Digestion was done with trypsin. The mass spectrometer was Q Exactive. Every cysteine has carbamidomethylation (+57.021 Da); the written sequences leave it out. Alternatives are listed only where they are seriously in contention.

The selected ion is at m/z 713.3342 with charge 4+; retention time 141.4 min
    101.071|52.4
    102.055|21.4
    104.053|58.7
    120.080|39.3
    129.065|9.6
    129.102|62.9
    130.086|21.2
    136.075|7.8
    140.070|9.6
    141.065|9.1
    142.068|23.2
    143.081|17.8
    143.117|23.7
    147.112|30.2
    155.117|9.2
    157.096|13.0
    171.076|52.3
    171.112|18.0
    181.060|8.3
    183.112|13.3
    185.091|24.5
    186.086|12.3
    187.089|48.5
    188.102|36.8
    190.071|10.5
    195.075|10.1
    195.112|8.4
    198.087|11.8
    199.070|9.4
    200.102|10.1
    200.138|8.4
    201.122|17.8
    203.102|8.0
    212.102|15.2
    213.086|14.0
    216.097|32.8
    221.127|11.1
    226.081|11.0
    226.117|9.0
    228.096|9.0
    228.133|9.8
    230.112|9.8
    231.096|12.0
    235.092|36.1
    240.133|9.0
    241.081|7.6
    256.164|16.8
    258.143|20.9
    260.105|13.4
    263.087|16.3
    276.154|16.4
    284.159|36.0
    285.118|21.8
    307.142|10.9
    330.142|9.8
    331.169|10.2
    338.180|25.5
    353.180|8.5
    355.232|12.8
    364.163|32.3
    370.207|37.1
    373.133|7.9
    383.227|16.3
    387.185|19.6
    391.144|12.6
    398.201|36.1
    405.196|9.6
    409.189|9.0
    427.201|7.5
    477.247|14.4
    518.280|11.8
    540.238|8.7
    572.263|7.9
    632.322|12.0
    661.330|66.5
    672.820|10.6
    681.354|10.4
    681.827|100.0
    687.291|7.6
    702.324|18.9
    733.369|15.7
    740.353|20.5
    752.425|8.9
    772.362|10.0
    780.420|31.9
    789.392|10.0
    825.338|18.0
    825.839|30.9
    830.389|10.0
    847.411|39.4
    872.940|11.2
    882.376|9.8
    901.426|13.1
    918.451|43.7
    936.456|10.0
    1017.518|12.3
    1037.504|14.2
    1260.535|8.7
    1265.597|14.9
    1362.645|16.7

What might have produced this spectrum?
* MMQTENDLDKAQEDLAVANTNLEEK (0.99)

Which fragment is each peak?
- immonium Q, 101.071
- immonium E, 102.055
- immonium M, 104.053
- y1-H2O, 129.102
- y1-NH3, 130.086
- y1, 147.112
- y3^2+, 203.102
- a2, 235.092
- y2-H2O, 258.143
- b2, 263.087
- y2, 276.154
- internal NTN, 330.142
- internal LAVA, 355.232
- b3-H2O, 373.133
- y3-H2O, 387.185
- b3, 391.144
- y3, 405.196
- y4, 518.280
- y5, 632.322
- y6, 733.369
- b14^2+, 825.338
- b14^2+ isotope, 825.839
- y7-NH3, 830.389
- y7, 847.411
- y8-NH3, 901.426
- y8, 918.451
- y9, 1017.518

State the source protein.
Tropomyosin, putative (Bm1_01235, A8NF40), residues 35 to 59 (shared; other genes: 1).